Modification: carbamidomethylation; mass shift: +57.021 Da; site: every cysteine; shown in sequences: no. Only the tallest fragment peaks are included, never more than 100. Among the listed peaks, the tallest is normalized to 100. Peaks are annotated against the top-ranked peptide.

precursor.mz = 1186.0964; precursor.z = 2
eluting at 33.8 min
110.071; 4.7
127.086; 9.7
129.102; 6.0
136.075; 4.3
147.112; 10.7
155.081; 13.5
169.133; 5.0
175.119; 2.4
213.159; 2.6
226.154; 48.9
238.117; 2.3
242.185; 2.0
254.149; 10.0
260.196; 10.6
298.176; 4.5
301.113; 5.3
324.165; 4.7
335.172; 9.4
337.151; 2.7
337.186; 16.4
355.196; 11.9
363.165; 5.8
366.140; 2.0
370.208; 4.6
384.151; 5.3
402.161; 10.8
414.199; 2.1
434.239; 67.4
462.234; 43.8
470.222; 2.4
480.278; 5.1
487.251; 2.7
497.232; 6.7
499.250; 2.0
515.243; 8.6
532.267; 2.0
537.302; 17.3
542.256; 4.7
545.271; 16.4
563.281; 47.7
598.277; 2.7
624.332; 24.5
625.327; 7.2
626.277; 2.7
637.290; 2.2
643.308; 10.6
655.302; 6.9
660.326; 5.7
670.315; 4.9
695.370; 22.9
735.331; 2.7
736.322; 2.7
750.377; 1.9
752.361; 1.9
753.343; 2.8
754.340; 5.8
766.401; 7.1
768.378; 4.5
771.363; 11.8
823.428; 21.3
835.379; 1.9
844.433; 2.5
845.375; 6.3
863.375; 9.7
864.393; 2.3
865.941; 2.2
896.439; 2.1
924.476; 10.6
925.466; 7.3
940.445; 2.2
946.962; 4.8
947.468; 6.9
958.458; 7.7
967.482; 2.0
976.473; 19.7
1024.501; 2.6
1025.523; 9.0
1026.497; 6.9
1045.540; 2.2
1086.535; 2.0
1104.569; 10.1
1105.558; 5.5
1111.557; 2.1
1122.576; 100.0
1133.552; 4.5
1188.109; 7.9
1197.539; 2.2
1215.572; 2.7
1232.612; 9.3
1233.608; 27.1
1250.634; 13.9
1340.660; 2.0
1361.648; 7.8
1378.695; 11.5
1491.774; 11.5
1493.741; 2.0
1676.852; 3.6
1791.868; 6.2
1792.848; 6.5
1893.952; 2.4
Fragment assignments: 127.086 = int. PG-CO, 129.102 = y1-H2O, 136.075 = Y immonium, 147.112 = y1, 155.081 = int. PG, 242.185 = y2-H2O, 254.149 = int. GPV, 260.196 = y2, 298.176 = int. PVT, 301.113 = int. N[Deamidated]GQ, 355.196 = int. GPVT, 363.165 = b4-NH3, 370.208 = int. QLQ, 402.161 = int. TN[Deamidated]GQ, 414.199 = int. N[Deamidated]GQL, 462.234 = b5-NH3, 470.222 = int. PVTN[Deamidated]G, 480.278 = y4, 499.250 = int. PTTGAA, 537.302 = y5, 563.281 = b6-NH3, 598.277 = int. PVTN[Deamidated]GQ, 624.332 = y6, 695.370 = y7, 735.331 = b8-NH3, 752.361 = b8, 766.401 = y8, 823.428 = y9, 896.439 = y18^2+, 924.476 = y10, 946.962 = y19^2+, 947.468 = y19^2+ iso1, 976.473 = b10-NH3, 1025.523 = y11, 1104.569 = y12-H2O, 1105.558 = y12-NH3, 1122.576 = y12, 1233.608 = y13-NH3, 1250.634 = y13, 1378.695 = y14, 1491.774 = y15, 1791.868 = y18
Interpretation: QPGPVTN[Deamidated]GQLQQPTTGAASGGYIK
P(correct): 0.99
Could also be: none found
Formula: C102H163N29O36; Calculated monoisotopic mass: 2370.1816 Da; Bond coverage: 17 of 23; Organism: Homo sapiens

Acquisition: Species: Homo sapiens. The sample: run type: fraction series; strain: MHCC97H; material: cells; health: hepatocellular carcinoma; method: Q Exactive, data-dependent LC-MS/MS. Fragmentation by HCD.